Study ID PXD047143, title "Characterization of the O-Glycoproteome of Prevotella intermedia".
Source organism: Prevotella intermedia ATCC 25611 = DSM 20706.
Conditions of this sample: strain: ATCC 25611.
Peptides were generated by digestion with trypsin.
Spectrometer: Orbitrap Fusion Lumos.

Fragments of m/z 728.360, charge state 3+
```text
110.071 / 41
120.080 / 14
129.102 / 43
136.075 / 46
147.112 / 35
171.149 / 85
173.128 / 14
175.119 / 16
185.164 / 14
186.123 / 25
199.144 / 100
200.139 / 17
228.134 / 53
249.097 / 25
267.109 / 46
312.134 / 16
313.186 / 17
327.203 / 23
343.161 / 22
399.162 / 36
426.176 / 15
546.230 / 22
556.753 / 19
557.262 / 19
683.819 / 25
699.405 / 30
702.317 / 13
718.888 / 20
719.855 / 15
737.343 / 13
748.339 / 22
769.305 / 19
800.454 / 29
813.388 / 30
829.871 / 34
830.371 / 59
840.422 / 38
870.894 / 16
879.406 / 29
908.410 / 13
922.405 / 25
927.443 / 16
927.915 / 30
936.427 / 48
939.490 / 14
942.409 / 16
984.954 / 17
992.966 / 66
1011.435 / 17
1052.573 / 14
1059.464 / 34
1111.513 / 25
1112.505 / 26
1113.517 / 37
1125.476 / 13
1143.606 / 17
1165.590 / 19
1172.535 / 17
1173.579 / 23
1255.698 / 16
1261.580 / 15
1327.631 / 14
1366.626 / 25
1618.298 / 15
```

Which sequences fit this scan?
VVINVYEGHLHGYGVFHEN
ID confidence: 99%

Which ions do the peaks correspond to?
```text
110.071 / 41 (immonium H)
120.080 / 14 (immonium F)
129.102 / 43 (?)
136.075 / 46 (immonium Y)
147.112 / 35 (?)
171.149 / 85 (a2)
173.128 / 14 (?)
175.119 / 16 (?)
185.164 / 14 (?)
186.123 / 25 (?)
199.144 / 100 (b2)
200.139 / 17 (int. IN-CO)
228.134 / 53 (int. IN)
249.097 / 25 (int. HE-H2O)
267.109 / 46 (int. HE)
312.134 / 16 (?)
313.186 / 17 (?)
327.203 / 23 (int. VIN)
343.161 / 22 (?)
399.162 / 36 (y3)
426.176 / 15 (?)
546.230 / 22 (y4)
556.753 / 19 (?)
557.262 / 19 (?)
683.819 / 25 (y12++)
699.405 / 30 (?)
702.317 / 13 (y6)
718.888 / 20 (?)
719.855 / 15 (?)
737.343 / 13 (?)
748.339 / 22 (y13++)
769.305 / 19 (?)
800.454 / 29 (?)
813.388 / 30 (?)
829.871 / 34 (y14++)
830.371 / 59 (y14++ M+1)
840.422 / 38 (?)
870.894 / 16 (y15-NH3++)
879.406 / 29 (y15++)
908.410 / 13 (?)
922.405 / 25 (y8)
927.443 / 16 (?)
927.915 / 30 (y16-NH3++)
936.427 / 48 (y16++)
939.490 / 14 (?)
942.409 / 16 (?)
984.954 / 17 (?)
992.966 / 66 (y17++)
1011.435 / 17 (?)
1052.573 / 14 (?)
1059.464 / 34 (y9)
1111.513 / 25 (?)
1112.505 / 26 (?)
1113.517 / 37 (?)
1125.476 / 13 (?)
1143.606 / 17 (?)
1165.590 / 19 (?)
1172.535 / 17 (?)
1173.579 / 23 (?)
1255.698 / 16 (?)
1261.580 / 15 (?)
1327.631 / 14 (?)
1366.626 / 25 (y12)
1618.298 / 15 (?)
```

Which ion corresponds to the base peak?
The peak at m/z 199.144 is b2: the first 2 residues (VV), charge 1+.